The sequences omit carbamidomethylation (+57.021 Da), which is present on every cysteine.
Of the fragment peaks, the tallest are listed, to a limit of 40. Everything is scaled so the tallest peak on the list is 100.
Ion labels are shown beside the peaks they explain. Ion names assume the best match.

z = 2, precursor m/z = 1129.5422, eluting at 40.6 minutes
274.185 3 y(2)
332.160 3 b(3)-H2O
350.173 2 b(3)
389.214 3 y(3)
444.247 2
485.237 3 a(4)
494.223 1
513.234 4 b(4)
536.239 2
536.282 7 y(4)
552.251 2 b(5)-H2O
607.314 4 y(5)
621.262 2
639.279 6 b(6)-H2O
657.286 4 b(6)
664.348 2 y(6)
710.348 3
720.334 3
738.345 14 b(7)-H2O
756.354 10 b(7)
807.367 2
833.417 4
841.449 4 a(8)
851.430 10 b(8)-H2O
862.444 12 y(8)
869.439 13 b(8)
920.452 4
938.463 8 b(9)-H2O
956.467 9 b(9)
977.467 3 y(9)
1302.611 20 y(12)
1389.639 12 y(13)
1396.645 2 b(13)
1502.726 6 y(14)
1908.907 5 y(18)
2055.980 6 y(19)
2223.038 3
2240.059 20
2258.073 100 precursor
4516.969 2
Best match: TTFYGSVLSPNNDPTGAFDVR
Estimated confidence: 99%
Next best: none found
Mods: none
Formula: C100H148N26O34
Theoretical neutral mass: 2257.0651 Da
Bonds covered: 14 of 20
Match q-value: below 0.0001
Taxon: Caulobacter vibrioides
Measured neutral mass: 2257.070 Da

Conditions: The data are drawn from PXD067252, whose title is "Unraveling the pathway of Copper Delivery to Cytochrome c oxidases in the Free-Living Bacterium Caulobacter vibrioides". Material from Caulobacter vibrioides NA1000 was analysed. The sample: strain: NA1000; material: whole cells. Peptides were produced with trypsin as the protease. MS instrument: timsTOF Pro.